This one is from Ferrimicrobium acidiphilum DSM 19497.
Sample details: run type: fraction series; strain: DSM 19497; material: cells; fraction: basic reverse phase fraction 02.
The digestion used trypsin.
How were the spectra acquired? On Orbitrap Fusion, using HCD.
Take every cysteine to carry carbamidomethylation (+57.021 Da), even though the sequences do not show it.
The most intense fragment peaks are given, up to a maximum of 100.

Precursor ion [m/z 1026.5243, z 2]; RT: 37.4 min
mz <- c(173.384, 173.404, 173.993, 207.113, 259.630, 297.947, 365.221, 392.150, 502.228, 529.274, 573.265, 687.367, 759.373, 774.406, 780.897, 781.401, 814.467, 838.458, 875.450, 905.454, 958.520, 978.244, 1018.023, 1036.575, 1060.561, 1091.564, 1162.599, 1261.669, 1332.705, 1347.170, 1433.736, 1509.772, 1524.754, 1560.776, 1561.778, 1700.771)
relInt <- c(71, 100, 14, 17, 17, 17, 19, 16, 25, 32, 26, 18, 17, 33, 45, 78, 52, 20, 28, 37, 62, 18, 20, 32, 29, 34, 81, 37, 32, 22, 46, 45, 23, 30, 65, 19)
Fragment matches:
ion	m/z
y7	687.367
y8	774.406
y9	905.454
y11	1091.564
y12	1162.599
y13	1261.669
y14	1332.705
y15	1433.736
parent-NH3²⁺	1018.023
Proposed peptides: {"ISGPTYTAVASVMSQQGGVAK": 0.90}
Modifications: none | Formula: C88H146N24O30S | Calculated monoisotopic mass: 2051.0357 Da | Protein match: Putative 2-aminoethylphosphonate-binding periplasmic protein (phnS, A0A0D8FUI5) | Peptide ends: one end was not made by the enzyme